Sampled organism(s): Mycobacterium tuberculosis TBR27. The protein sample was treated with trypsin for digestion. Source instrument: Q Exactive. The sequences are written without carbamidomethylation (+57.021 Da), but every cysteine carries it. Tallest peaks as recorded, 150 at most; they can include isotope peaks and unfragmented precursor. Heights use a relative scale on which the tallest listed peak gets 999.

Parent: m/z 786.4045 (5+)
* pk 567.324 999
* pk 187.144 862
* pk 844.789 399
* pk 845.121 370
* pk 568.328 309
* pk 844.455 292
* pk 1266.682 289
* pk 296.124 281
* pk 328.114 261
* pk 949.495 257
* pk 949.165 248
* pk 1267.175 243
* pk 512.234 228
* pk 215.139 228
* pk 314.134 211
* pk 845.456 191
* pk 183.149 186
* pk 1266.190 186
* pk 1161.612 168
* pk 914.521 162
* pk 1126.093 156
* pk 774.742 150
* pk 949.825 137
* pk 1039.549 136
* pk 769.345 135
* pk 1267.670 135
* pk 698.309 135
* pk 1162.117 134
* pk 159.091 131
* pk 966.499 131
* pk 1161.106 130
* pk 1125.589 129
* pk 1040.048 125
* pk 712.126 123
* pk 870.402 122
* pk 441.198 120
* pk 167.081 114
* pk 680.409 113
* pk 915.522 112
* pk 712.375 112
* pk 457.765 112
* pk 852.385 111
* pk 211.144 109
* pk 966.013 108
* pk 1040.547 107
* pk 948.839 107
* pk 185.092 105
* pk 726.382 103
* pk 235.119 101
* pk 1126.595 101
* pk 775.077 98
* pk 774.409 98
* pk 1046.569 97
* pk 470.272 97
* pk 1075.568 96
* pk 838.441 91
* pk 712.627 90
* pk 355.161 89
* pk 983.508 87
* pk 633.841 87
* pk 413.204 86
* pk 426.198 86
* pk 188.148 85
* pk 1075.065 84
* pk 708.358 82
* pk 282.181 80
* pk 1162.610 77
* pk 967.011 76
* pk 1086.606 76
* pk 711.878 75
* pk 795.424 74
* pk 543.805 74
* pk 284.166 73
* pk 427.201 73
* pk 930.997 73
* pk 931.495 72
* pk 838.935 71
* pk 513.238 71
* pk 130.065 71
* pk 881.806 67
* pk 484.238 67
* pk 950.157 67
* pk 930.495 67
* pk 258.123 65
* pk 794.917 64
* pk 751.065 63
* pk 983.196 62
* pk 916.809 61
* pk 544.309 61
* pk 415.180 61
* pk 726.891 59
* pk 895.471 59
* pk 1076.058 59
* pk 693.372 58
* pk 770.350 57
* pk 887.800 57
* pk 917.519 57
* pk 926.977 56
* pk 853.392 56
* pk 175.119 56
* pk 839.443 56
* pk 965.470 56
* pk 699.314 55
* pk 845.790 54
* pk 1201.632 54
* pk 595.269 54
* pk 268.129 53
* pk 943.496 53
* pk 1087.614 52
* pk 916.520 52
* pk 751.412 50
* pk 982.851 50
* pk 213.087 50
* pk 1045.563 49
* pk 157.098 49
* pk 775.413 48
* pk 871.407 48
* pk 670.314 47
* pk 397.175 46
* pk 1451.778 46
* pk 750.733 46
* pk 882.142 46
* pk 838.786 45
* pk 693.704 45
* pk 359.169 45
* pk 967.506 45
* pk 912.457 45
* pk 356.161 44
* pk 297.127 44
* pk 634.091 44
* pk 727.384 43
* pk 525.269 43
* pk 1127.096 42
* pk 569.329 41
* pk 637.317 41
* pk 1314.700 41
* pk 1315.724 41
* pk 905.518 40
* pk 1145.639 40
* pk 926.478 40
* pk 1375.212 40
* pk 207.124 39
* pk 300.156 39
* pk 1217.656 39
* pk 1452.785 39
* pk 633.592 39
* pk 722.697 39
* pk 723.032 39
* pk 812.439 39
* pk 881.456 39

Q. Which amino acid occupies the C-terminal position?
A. Arginine, i.e. R.

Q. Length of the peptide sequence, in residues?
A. The peptide has 37 residues.

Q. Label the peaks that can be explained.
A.
| m/z | ion |
|---|---|
| 175.119 | y1 +R |
| 470.272 | y4 +PPT |
| 567.324 | y5 +P |
| 284.166 | y5++ |
| 680.409 | y6 +L |
| 914.521 | y8 +PH |
| 457.765 | y8++ |
| 1086.606 | y10 +TA |
| 543.805 | y10++ |
| 1201.632 | y11 +D |
| 1314.700 | y12 +L |
| 1451.778 | y13 +H |
| 794.917 | y14++ +H |
| 838.441 | y15++ +S |
| 930.495 | y17++ +AL |
| 966.013 | y18++ +A |
| 1039.549 | y19++ +F |
| 693.372 | y19+++ |
| 1075.065 | y20++ +A |
| 1125.589 | y21++ +T |
| 750.733 | y21+++ |
| 1161.106 | y22++ +A |
| 774.409 | y22+++ |
| 1217.656 | y23++ +I |
| 1266.190 | y24++ +P |
| 844.455 | y24+++ |
| 948.839 | y27+++ +PSE |
| 215.139 | b2 +TL |
| 912.457 | b8 |
| 637.317 | b6-H2O |
| 708.358 | b7-H2O |
| 965.470 | b9-H2O |
| 187.144 | a2 |
| 157.098 | internal-PS-CO |
| 167.081 | internal-PS-H2O |
| 183.149 | internal-LP-CO |
| 185.092 | internal-PS |
| 207.124 | internal-PH-CO |
| 211.144 | internal-LP |
| 213.087 | internal-PD |
| 235.119 | internal-PH |
| 258.123 | internal-AW |
| 282.181 | internal-PIA |
| 296.124 | internal-PSE-H2O |
| 300.156 | internal-DLA |
| 314.134 | internal-PSE |
| 328.114 | internal-PDD |
| 359.169 | internal-WAT |
| 415.180 | internal-DDLA |
| 441.198 | internal-LPDD |
| 512.234 | internal-PDDLA |
| 698.309 | internal-PDDLAW |
| 159.091 | W immonium |
| 188.148 | a2 13C |
| 297.127 | internal-PSE-H2O 13C |
| 513.238 | internal-PDDLA 13C |
| 544.309 | y10++ 13C |
| 568.328 | y5 13C |
| 569.329 | y5 13C2 |
| 693.704 | y19+++ 13C |
| 699.314 | internal-PDDLAW 13C |
| 751.065 | y21+++ 13C |
| 751.412 | y21+++ 13C2 |
| 774.742 | y22+++ 13C |
| 775.077 | y22+++ 13C2 |
| 775.413 | y22+++ 13C3 |
| 795.424 | y14++ 13C |
| 838.935 | y15++ 13C |
| 839.443 | y15++ 13C2 |
| 844.789 | y24+++ 13C |
| 845.121 | y24+++ 13C2 |
| 845.456 | y24+++ 13C3 |
| 915.522 | y8 13C |
| 916.520 | y8 13C2 |
| 917.519 | y8 13C3 |
| 930.997 | y17++ 13C |
| 931.495 | y17++ 13C2 |
| 949.165 | y27+++ 13C |
| 949.495 | y27+++ 13C2 |
| 949.825 | y27+++ 13C3 |
| 966.499 | y18++ 13C |
| 967.011 | y18++ 13C2 |
| 967.506 | y18++ 13C3 |
| 1040.048 | y19++ 13C |
| 1040.547 | y19++ 13C2 |
| 1075.568 | y20++ 13C |
| 1076.058 | y20++ 13C2 |
| 1087.614 | y10 13C |
| 1126.093 | y21++ 13C |
| 1126.595 | y21++ 13C2 |
| 1127.096 | y21++ 13C3 |
| 1161.612 | y22++ 13C |
| 1162.117 | y22++ 13C2 |
| 1162.610 | y22++ 13C3 |
| 1266.682 | y24++ 13C |
| 1267.175 | y24++ 13C2 |
| 1267.670 | y24++ 13C3 |
| 1315.724 | y12 13C |
| 1452.785 | y13 13C |

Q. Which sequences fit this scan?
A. TLPDDLAWATPSEPIATAFAALSHHLDTAPHLPPPTR
How sure: 99%

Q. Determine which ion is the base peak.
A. The peak at m/z 567.324 is y5: the last 5 residues (PPPTR), charge 1+.

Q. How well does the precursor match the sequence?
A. Expected m/z 786.4064; deviation -2.4 ppm.

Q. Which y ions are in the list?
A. y1, y4, y5, y6, y8, y10, y11, y12, y13, y14, y15, y17, y18, y19, y20, y21, y22, y23, y24 and y27.

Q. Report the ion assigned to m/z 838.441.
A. It is y15++ at m/z 838.441: the last 15 residues (SHHLDTAPHLPPPTR), charge 2+.